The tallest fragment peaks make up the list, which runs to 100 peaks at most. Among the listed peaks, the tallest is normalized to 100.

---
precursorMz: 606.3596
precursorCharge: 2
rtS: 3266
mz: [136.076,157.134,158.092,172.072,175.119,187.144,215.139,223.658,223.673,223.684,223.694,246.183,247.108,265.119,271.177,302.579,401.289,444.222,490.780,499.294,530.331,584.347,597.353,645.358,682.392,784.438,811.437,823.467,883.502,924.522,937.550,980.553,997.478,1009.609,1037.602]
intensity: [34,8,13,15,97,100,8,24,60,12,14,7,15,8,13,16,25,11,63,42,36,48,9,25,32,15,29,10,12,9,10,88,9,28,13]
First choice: TLPVRDEILR, probability 70% or TLPVRDELLR, probability 30%
Precursor neutral mass: 1210.705 Da
Explained peaks under the best match: y1 (175.119), y3 (401.289), y4 (530.331), y5 (645.358), y8²⁺ (499.294), b2 (215.139), b6 (682.392), b7 (811.437), b8 (924.522), b9 (1037.602), y1-NH3 (158.092), y2-NH3 (271.177), y6-NH3 (784.438), y7-NH3 (883.502), y8-NH3 (980.553), y8-NH3²⁺ (490.780), a2 (187.144), a9 (1009.609), parent-H2O²⁺ (597.353)

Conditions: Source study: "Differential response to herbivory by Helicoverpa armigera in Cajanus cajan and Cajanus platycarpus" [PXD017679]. The sample was taken from Cajanus cajan. The sample: material: leaf. Peptides were generated by digestion with trypsin. Mass spectrometer used: Q Exactive HF.